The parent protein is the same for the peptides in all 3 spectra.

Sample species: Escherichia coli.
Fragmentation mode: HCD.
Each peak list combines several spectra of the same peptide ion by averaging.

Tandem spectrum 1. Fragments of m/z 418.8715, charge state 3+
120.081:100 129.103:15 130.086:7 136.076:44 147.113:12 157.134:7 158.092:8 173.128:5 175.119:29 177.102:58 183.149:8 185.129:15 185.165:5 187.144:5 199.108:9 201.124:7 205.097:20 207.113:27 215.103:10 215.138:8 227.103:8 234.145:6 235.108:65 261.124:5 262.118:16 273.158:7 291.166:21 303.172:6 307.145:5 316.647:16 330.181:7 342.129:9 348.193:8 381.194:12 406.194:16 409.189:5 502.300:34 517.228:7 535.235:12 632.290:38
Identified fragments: 147.113 y1 +K; 234.145 y2 +S; 291.166 y3 +G; 406.194 y4 +D; 535.235 y5 +E; 632.290 y6 +P; 316.647 y6²⁺; 205.097 b2 +GF; 262.118 b3 +G; 409.189 b4 +F; 129.103 y1-H2O; 130.086 y1-NH3; 273.158 y3-H2O; 517.228 y5-H2O; 177.102 a2; 381.194 a4; 187.144 int IT-CO; 199.108 int TP; 215.138 int IT; 227.103 int PE; 342.129 int PED; 120.081 immonium F
Rank 1: GFGFITPEDGSK (confidence 0.99)

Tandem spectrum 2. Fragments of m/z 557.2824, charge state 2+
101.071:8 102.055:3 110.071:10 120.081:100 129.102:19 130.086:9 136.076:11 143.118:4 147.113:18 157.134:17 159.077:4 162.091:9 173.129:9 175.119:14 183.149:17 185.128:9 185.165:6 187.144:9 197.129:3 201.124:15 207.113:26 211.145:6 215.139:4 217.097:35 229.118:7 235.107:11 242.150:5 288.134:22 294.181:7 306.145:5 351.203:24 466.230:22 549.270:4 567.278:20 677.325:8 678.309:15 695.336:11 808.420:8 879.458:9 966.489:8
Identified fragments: 147.113 y1 +K; 294.181 y2 +F; 351.203 y3 +G; 466.230 y4 +N[Deamidated]; 567.278 y5 +T; 695.336 y6 +Q; 808.420 y7 +I; 879.458 y8 +A; 966.489 y9 +S; 235.107 b2 +FS; 306.145 b3 +A; 129.102 y1-H2O; 130.086 y1-NH3; 549.270 y5-H2O; 677.325 y6-H2O; 678.309 y6-NH3; 217.097 b2-H2O; 288.134 b3-H2O; 207.113 a2; 157.134 int AI-CO; 159.077 int SA; 185.128 int AI; 242.150 int IQ; 101.071 immonium Q; 120.081 immonium F
Rank 1: FSAIQTN[Deamidated]GFK (confidence 0.99)

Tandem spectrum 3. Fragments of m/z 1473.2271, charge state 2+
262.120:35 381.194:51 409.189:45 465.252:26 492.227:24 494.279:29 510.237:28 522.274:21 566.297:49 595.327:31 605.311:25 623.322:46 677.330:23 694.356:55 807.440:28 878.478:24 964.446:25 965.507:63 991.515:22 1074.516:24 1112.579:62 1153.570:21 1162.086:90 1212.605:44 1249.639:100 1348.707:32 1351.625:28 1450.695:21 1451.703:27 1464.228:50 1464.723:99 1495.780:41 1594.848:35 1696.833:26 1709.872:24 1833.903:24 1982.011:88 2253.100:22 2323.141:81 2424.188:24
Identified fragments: 465.252 y4; 566.297 y5 +T; 694.356 y6 +Q; 807.440 y7 +I; 878.478 y8 +A; 965.507 y9 +S; 1112.579 y10 +F; 1249.639 y11 +H; 1348.707 y12 +V; 1495.780 y13 +F; 1594.848 y14 +V; 1709.872 y15 +D; 1982.011 y18 +GSK; 991.515 y18²⁺; 2323.141 y21 +PED; 1162.086 y21²⁺; 2424.188 y22 +T; 1212.605 y22²⁺; 262.120 b3 +GFG; 409.189 b4 +F; 522.274 b5 +I; 623.322 b6 +T; 964.446 b9 +PED; 1351.625 b13; 1450.695 b14 +V; 1696.833 b16 +FV; 1833.903 b17 +H; 677.330 y6-NH3; 1153.570 y21-NH3²⁺; 605.311 b6-H2O; 381.194 a4; 494.279 a5; 595.327 a6; 1464.228 p-H2O²⁺; 1464.723 p-NH3²⁺; 1451.703 b14+i
Rank 1: GFGFITPEDGSKDVFVHFSAIQTNGFK (confidence 0.99)

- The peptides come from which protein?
  Cold shock-like protein CspE (cspE, P0A972).

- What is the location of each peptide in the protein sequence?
  GFGFITPEDGSK (16-27), GFGFITPEDGSKDVFVHFSAIQTNGFK (16-42), FSAIQTNGFK (33-42).

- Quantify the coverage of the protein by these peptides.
  Of 69 residues, they cover 27 (39%).